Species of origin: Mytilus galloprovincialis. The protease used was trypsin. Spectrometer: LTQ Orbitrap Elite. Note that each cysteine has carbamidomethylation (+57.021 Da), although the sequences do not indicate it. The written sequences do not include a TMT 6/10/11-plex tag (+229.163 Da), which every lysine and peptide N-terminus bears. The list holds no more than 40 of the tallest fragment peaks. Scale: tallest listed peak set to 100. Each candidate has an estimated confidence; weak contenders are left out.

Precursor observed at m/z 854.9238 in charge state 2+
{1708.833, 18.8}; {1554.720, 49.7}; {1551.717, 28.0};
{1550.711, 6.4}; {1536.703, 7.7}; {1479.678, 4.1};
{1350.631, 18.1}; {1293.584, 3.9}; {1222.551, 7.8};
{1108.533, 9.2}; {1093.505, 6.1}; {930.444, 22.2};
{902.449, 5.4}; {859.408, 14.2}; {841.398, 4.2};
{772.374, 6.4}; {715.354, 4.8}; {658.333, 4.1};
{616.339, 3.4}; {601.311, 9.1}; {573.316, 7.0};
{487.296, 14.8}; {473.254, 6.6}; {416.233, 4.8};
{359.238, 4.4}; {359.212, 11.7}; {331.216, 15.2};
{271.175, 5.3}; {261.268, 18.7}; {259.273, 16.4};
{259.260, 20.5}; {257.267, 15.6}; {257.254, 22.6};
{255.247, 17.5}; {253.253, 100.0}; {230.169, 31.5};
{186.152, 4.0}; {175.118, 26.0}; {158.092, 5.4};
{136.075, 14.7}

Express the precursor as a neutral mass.
The neutral mass is 1707.833 Da, from (m/z − 1.00728) × 2.

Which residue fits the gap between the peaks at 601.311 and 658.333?
The peaks are 57.022 apart, matching glycine (G) with residue mass 57.021.

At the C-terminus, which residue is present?
Arginine, i.e. R.

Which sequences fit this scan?
EGGQGGGSAYEQALR (0.99)

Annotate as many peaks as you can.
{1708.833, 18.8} [p]; {1554.720, 49.7} [unassigned]; {1551.717, 28.0} [unassigned];
{1550.711, 6.4} [unassigned]; {1536.703, 7.7} [unassigned]; {1479.678, 4.1} [unassigned];
{1350.631, 18.1} [unassigned]; {1293.584, 3.9} [unassigned]; {1222.551, 7.8} [b11];
{1108.533, 9.2} [y11]; {1093.505, 6.1} [b10]; {930.444, 22.2} [b9];
{902.449, 5.4} [a9]; {859.408, 14.2} [b8]; {841.398, 4.2} [b8-H2O];
{772.374, 6.4} [b7]; {715.354, 4.8} [b6]; {658.333, 4.1} [b5];
{616.339, 3.4} [y5]; {601.311, 9.1} [b4]; {573.316, 7.0} [a4];
{487.296, 14.8} [y4]; {473.254, 6.6} [b3]; {416.233, 4.8} [b2];
{359.238, 4.4} [y3]; {359.212, 11.7} [b1]; {331.216, 15.2} [a1];
{271.175, 5.3} [y2-NH3]; {261.268, 18.7} [unassigned]; {259.273, 16.4} [unassigned];
{259.260, 20.5} [unassigned]; {257.267, 15.6} [unassigned]; {257.254, 22.6} [unassigned];
{255.247, 17.5} [unassigned]; {253.253, 100.0} [unassigned]; {230.169, 31.5} [cleaved tag];
{186.152, 4.0} [unassigned]; {175.118, 26.0} [y1]; {158.092, 5.4} [y1-NH3];
{136.075, 14.7} [Imm-Y]

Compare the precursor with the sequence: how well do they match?
Compared with the calculated m/z (854.9262), the error amounts to -2.8 ppm.